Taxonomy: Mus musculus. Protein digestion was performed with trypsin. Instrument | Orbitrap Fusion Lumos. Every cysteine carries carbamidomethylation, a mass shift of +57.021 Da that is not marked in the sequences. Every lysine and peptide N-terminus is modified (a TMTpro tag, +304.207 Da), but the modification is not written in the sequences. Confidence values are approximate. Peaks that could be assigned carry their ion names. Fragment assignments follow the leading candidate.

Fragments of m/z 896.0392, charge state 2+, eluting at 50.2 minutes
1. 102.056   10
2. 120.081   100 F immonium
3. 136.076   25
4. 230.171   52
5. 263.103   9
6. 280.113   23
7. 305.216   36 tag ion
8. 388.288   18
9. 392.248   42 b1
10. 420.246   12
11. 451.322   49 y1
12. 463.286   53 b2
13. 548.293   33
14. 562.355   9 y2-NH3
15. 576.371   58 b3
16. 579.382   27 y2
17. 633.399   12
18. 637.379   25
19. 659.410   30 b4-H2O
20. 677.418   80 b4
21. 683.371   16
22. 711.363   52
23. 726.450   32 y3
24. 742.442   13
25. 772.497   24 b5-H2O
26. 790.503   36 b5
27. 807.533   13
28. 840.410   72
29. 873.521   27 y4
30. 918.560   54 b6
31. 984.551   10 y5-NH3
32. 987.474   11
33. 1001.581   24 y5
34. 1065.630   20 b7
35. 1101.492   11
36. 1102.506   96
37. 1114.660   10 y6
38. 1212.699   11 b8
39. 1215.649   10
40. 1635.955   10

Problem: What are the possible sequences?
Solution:
  SALTIQFFQK (0.99)

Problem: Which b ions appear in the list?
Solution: b1, b2, b3, b4, b5, b6, b7 and b8.

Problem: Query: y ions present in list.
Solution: y1, y2, y3, y4, y5 and y6.

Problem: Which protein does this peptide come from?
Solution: Ras-related protein M-Ras (Mras, O08989), residues 27 to 36.

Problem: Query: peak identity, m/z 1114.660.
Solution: You are looking at y6 at m/z 1114.660, which corresponds to the last 6 residues (IQFFQK), charge 1+.